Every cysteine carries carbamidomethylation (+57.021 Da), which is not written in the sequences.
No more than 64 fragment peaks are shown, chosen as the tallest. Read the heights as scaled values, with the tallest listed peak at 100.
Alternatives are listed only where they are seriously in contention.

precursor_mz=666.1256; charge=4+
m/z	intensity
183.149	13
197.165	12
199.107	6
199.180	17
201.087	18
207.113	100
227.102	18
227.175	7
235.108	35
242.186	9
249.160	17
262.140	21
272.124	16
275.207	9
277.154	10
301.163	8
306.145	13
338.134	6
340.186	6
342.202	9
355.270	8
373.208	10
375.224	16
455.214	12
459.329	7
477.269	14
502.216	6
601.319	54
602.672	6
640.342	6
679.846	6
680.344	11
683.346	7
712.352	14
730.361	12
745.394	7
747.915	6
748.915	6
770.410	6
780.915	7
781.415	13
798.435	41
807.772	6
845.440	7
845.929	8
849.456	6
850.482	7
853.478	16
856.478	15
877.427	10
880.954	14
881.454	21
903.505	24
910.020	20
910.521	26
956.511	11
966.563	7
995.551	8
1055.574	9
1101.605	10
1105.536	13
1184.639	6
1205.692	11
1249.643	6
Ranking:
1) KILKDEEPITVRPADLIEPELDK - confident
Mods: none; Formula: C119H201N29O39; Monoisotopic mass: 2660.4636 Da; Precursor error: +3.6 ppm; Explained intensity: 40%; Backbone bonds with an ion: 12 of 22; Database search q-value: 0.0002; Taxon: Acetivibrio thermocellus; Order not shown by the fragments: K1-I2, K4-E7, V11-D15, P19-E20, D22-K23
Ion assignments: b(2) at 242.186, y(2) at 262.140, y(5)++ at 301.163, int. EPI at 340.186, int. DLI at 342.202, b(3) at 355.270, y(3) at 375.224, int. PELD at 455.214, b(8)++ at 477.269, int. KDEE at 502.216, y(5) at 601.319, y(16)+++ at 602.672, y(6)-H2O at 712.352, y(6) at 730.361, y(13)++ at 747.915, y(14)++ at 798.435, b(15)++ at 853.478, b(7) at 856.478, y(16)++ at 903.505, b(16)++ at 910.020, b(16)++ iso1 at 910.521, b(17)++ at 966.563

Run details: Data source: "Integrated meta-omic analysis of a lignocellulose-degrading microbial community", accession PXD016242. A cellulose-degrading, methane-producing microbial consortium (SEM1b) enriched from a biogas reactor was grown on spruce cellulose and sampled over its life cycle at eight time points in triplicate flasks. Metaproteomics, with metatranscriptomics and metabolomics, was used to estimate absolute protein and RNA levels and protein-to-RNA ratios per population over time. Sample conditions: organism: SEM1b microbial consortium (Ruminiclostridium thermocellum, Coprothermobacter proteolyticus, Methanothermobacter thermautotrophicus and others); material: cells from culture; medium: spruce cellulose medium; time: 23 h. Enzyme used for proteolysis: trypsin. Run on Q Exactive, fragmented with HCD.